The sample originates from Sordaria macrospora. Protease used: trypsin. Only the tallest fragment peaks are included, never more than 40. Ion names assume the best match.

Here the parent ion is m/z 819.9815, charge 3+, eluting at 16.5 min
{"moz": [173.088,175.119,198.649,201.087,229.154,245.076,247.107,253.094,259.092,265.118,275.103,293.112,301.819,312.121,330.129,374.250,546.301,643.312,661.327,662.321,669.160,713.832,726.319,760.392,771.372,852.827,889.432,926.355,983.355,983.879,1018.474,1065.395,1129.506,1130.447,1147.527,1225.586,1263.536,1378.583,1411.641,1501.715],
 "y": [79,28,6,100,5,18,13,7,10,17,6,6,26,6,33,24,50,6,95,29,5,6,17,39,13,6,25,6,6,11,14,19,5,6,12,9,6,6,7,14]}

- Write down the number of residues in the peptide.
  Its length is 21 residues.

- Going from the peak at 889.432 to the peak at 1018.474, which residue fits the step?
  Measured gap 129.042 versus residue mass 129.043: a match to glutamate (E).

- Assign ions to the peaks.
  175.119: y1 +R; 374.250: y3 +AK; 546.301: y5 +GD; 661.327: y6 +N(+0.98); 760.392: y7 +V; 889.432: y8 +E; 1018.474: y9 +E; 1147.527: y10 +E; 201.087: b2 +AE; 330.129: b3 +E; 643.312: y6-H2O; 1129.506: y10-H2O; 852.827: y15-NH3 2+; 312.121: b3-H2O; 245.076: int(DE); 259.092: int(EE); 265.118: int(EY-CO); 275.103: int(EY-H2O); 293.112: int(EY)

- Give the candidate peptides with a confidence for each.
  AEEYDEDNDDDEEEVN(+0.98)GDAKR
Estimated confidence: 0.99

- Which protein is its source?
  Uncharacterized protein (SMACR_08579, A0A8S8ZXX0), residues 287 to 307.